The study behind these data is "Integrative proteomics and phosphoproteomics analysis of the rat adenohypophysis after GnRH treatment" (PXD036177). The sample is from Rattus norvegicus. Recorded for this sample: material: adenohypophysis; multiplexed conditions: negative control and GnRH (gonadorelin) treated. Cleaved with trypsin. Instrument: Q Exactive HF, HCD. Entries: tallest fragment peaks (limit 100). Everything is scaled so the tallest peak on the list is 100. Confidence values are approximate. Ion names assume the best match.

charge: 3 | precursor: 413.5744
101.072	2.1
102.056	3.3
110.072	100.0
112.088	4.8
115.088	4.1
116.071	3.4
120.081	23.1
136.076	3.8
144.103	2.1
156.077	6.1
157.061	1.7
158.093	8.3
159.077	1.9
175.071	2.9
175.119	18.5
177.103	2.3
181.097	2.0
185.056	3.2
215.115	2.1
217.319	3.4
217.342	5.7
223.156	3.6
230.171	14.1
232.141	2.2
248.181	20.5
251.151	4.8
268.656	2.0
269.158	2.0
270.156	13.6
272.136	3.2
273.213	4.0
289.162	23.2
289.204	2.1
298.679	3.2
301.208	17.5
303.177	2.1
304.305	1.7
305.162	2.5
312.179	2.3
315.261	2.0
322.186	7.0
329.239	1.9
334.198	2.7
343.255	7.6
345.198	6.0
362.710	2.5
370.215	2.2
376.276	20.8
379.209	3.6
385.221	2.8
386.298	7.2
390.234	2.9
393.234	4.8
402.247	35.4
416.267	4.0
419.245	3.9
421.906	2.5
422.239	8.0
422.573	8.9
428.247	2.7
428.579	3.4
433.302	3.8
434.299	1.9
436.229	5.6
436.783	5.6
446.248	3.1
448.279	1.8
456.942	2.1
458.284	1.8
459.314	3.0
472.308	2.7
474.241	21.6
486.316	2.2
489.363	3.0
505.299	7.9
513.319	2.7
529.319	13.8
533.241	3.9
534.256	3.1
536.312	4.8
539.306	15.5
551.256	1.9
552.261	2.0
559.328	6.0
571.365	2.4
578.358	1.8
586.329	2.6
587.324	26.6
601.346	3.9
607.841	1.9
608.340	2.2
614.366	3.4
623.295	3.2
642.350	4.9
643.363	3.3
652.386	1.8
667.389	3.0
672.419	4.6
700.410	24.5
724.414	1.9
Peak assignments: 175.12 [y1 +R], 232.14 [y2 +G], 289.16 [y3 +G], 402.25 [y4 +L], 539.31 [y5 +H], 270.16 [y5²⁺], 652.39 [y6 +L], 345.20 [b1 +[TMT6plex]-D], 474.24 [b2 +E], 587.32 [b3 +L], 700.41 [b4 +L], 158.09 [y1-NH3], 215.12 [y2-NH3], 272.14 [y3-NH3], 385.22 [y4-NH3], 446.25 [a2], 559.33 [a3], 672.42 [a4], 223.16 [LH-CO internal], 251.15 [LH internal], 102.06 [imm(E)], 110.07 [imm(H)], 112.09 [imm(R-NH3)], 230.17 [whole tag]
Peptide candidates:
1. [TMT6plex]-DELLHLGGR (99%)
Modified residues: a TMT 6/10/11-plex tag on the N-terminus | Formula: C51[13C]4H92N15[15N]O16 | Matched intensity: 51% | Cleavages seen: 8 of 8 | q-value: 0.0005 | Measured neutral mass: 1237.701 Da | Order not fixed by the main ion series: none